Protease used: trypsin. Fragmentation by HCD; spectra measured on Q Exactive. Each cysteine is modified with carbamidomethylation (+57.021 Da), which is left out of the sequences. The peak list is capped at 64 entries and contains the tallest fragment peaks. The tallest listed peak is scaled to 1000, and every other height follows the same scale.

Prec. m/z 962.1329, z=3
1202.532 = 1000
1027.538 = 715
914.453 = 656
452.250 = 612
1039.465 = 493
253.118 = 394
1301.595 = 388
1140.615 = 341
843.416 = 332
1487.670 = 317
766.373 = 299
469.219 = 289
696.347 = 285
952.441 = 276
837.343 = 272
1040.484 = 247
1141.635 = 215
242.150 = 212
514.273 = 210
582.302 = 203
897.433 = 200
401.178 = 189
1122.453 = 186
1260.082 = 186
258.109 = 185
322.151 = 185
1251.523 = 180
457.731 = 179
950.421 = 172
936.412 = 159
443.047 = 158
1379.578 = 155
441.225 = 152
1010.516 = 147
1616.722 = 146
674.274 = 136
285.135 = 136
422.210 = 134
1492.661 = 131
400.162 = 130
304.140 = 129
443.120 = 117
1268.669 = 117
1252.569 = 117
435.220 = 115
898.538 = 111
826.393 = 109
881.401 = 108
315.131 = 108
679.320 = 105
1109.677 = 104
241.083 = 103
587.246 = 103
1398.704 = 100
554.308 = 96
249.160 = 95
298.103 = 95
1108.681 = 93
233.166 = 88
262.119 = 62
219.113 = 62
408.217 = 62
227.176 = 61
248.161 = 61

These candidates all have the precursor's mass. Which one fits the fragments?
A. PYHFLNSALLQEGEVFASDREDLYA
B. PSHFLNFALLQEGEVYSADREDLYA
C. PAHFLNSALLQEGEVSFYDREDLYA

Best fit: B
Count the b and y ions that match: 5 for A, 22 for B and 4 for C.

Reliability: 0.99
Fragment ions: 219.11 is FA internal, 227.18 is LL internal, 242.15 is LQ internal, 253.12 is y2, 258.11 is QE internal, 262.12 is NF internal, 285.14 is HF internal, 304.14 is b3-H2O, 315.13 is QEG internal, 322.15 is b3, 401.18 is DRE internal, 422.21 is b7^2+, 441.23 is a4, 457.73 is b8^2+, 469.22 is b4, 514.27 is b9^2+, 554.31 is a5, 582.30 is b5, 679.32 is b6-NH3, 696.35 is b6, 766.37 is y6, 826.39 is b7-NH3, 843.42 is b7, 881.40 is y7, 897.43 is b8-NH3, 914.45 is b8, 952.44 is y8, 1010.52 is b9-NH3, 1027.54 is b9, 1039.47 is y9, 1140.62 is b10, 1202.53 is y10, 1260.08 is b22^2+, 1268.67 is b11, 1301.60 is y11, 1487.67 is y13, 1616.72 is y14